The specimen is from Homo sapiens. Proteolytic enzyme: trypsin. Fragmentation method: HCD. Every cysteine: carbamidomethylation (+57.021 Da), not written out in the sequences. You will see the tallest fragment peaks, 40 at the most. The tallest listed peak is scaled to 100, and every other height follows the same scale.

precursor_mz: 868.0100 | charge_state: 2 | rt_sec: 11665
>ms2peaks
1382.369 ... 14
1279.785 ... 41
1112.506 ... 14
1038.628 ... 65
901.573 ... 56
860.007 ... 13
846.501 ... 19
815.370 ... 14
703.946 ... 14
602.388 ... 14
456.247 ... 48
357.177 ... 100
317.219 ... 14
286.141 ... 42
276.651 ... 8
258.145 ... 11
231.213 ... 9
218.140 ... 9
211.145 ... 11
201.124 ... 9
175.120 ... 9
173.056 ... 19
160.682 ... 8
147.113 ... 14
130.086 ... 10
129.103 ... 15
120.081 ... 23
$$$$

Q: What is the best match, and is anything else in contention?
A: [Carbamyl]-EIAVQIHSVITAIGIK
ID confidence: very strong

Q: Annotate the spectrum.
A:
y1	147.113
y3	317.219
y6	602.388
y9	901.573
y10	1038.628
y12	1279.785
b1	173.056
b2	286.141
b3	357.177
b4	456.247
y1-H2O	129.103
y1-NH3	130.086
a2	258.145

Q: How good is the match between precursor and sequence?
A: m/z (calc) = 868.0093; error = +0.9 ppm.